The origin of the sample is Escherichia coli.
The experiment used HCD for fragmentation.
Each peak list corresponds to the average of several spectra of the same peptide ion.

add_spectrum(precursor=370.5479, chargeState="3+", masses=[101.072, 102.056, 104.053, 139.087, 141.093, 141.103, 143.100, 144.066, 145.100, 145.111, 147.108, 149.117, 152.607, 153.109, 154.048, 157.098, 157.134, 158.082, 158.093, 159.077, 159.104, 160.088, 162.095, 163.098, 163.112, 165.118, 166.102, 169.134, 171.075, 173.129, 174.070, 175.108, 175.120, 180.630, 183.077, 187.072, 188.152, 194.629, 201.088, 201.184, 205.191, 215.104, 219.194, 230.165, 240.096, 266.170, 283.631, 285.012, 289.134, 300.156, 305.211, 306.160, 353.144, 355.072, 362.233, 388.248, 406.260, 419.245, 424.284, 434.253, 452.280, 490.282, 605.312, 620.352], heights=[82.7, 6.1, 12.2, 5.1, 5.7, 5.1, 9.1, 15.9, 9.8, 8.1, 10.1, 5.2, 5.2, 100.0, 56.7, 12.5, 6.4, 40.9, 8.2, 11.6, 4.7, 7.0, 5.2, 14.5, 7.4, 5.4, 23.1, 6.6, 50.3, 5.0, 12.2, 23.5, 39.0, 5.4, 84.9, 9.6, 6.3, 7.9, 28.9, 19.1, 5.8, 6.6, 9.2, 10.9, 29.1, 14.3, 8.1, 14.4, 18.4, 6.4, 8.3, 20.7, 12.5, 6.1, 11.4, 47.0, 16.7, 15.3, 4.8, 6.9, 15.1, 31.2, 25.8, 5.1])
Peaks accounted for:
m/z 104.053: Imm-M
m/z 158.093: y1-NH3
m/z 175.120: y1
m/z 289.134: y2-NH3
m/z 305.211: cleaved tag
m/z 306.160: y2
m/z 406.260: b1
m/z 419.245: y3
m/z 490.282: y4
m/z 605.312: y5
m/z 620.352: b3
Best match: [+304.2054]-TVDALMR (99%)
Modified residues: an iTRAQ 8-plex tag on the N-terminus; Chemical formula: C40[13C]7H84N13[15N]O14S; Explained intensity: 18%; Protein: Small ribosomal subunit protein uS10 (rpsJ, P0A7R5); Location: 83-89; Stretches of unproven order: none